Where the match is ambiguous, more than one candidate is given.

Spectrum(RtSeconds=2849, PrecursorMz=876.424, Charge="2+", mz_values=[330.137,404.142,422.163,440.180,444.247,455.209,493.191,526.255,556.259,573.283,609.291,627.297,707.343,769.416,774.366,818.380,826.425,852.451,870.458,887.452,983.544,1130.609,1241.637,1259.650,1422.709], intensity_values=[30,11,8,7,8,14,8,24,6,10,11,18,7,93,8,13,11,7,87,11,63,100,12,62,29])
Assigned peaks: 444.247 (y4), 573.283 (y5 +E), 769.416 (y7 +PV), 870.458 (y8 +T), 983.544 (y9 +L), 1130.609 (y10 +F), 1259.650 (y11 +E), 1422.709 (y12 +Y), 493.191 (b4), 556.259 (y5-NH3), 852.451 (y8-H2O), 1241.637 (y11-H2O), 440.180 (int YEF)
Suggested sequence: AEEYEFLTPVEEAPK (0.99)
PTMs: none
Elemental formula: C80H118N16O28
Calculated monoisotopic mass: 1750.8301 Da
Explained intensity: 75%
Bonds covered: 8 of 14
From protein: Rho GDP-dissociation inhibitor 1 (ARHGDIA, P52565)
Position in protein: 153-167
Observed mass: 1750.833 Da
Order not shown by the fragments: A1-E3, P9-V10, E12-K15

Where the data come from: Taxon: Homo sapiens. Recorded for this sample: strain: P31/FUJ; material: acute myeloid leukaemia cell line cells; health: acute myeloid leukaemia; extract: phosphopeptide enrichment (TiO2). The protease here was trypsin. MS/MS acquired on Q Exactive.